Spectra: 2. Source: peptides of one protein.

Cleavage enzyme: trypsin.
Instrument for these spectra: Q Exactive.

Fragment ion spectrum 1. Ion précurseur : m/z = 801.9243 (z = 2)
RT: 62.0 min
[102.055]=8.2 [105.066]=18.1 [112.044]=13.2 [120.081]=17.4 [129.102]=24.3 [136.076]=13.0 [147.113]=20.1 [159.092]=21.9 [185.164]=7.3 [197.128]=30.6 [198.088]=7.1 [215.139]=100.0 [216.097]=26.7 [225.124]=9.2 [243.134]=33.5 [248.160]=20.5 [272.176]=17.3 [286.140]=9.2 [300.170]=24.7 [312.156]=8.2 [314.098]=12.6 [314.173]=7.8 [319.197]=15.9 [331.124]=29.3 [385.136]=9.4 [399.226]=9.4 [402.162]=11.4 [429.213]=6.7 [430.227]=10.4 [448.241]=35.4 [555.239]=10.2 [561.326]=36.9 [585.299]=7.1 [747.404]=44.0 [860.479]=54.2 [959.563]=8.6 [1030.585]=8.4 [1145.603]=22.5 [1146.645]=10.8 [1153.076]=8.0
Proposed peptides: {"ELSQDAVLWIEATK": "99%"}
Fragment matches:
[102.055]=8.2 [a(1)] [105.066]=18.1 [?] [112.044]=13.2 [?] [120.081]=17.4 [?] [129.102]=24.3 [y(1)-H2O] [136.076]=13.0 [?] [147.113]=20.1 [y(1)] [159.092]=21.9 [imm. W] [185.164]=7.3 [?] [197.128]=30.6 [?] [198.088]=7.1 [int. SQ-H2O] [215.139]=100.0 [a(2)] [216.097]=26.7 [int. SQ] [225.124]=9.2 [b(2)-H2O] [243.134]=33.5 [b(2)] [248.160]=20.5 [y(2)] [272.176]=17.3 [int. LW-CO] [286.140]=9.2 [int. DAV] [300.170]=24.7 [int. LW] [312.156]=8.2 [b(3)-H2O] [314.098]=12.6 [?] [314.173]=7.8 [int. IEA] [319.197]=15.9 [y(3)] [331.124]=29.3 [int. SQD] [385.136]=9.4 [?] [399.226]=9.4 [int. DAVL] [402.162]=11.4 [int. SQDA] [429.213]=6.7 [int. WIE] [430.227]=10.4 [y(4)-H2O] [448.241]=35.4 [y(4)] [555.239]=10.2 [b(5)-H2O] [561.326]=36.9 [y(5)] [585.299]=7.1 [?] [747.404]=44.0 [y(6)] [860.479]=54.2 [y(7)] [959.563]=8.6 [y(8)] [1030.585]=8.4 [y(9)] [1145.603]=22.5 [y(10)] [1146.645]=10.8 [?] [1153.076]=8.0 [?]

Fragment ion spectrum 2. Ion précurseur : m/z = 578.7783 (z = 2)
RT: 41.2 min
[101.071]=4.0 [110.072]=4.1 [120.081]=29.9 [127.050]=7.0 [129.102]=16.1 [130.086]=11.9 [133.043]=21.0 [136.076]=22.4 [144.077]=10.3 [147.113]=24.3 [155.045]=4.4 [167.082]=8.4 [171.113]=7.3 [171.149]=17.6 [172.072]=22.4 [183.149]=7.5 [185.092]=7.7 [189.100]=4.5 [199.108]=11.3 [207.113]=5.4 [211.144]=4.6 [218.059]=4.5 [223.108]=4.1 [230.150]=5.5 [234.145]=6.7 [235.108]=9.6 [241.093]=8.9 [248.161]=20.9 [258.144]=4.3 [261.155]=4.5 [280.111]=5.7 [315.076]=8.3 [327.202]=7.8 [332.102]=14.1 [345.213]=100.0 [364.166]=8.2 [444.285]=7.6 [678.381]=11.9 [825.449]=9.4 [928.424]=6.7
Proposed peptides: {"NGC[Carbamidomethyl]FSFVPTK": "99%"}
Fragment matches:
[101.071]=4.0 [?] [110.072]=4.1 [?] [120.081]=29.9 [imm. F] [127.050]=7.0 [?] [129.102]=16.1 [y(1)-H2O] [130.086]=11.9 [y(1)-NH3] [133.043]=21.0 [imm. C(cam)] [136.076]=22.4 [?] [144.077]=10.3 [a(2)] [147.113]=24.3 [y(1)] [155.045]=4.4 [b(2)-NH3] [167.082]=8.4 [?] [171.113]=7.3 [int. PT-CO] [171.149]=17.6 [?] [172.072]=22.4 [b(2)] [183.149]=7.5 [?] [185.092]=7.7 [?] [189.100]=4.5 [?] [199.108]=11.3 [int. PT] [207.113]=5.4 [int. FS-CO] [211.144]=4.6 [?] [218.059]=4.5 [int. GC[Carbamidomethyl]] [223.108]=4.1 [?] [230.150]=5.5 [y(2)-H2O] [234.145]=6.7 [?] [235.108]=9.6 [int. FS] [241.093]=8.9 [?] [248.161]=20.9 [y(2)] [258.144]=4.3 [?] [261.155]=4.5 [?] [280.111]=5.7 [?] [315.076]=8.3 [b(3)-NH3] [327.202]=7.8 [y(3)-H2O] [332.102]=14.1 [b(3)] [345.213]=100.0 [y(3)] [364.166]=8.2 [?] [444.285]=7.6 [y(4)] [678.381]=11.9 [y(6)] [825.449]=9.4 [y(7)] [928.424]=6.7 [?]

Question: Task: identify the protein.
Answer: DUF4198 domain-containing protein (TPE_0382, S5ZY15, Treponema pedis).

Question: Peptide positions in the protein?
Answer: NGCFSFVPTK (228-237), ELSQDAVLWIEATK (258-271).

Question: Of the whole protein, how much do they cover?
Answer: Covered residues: 24/273 (9%).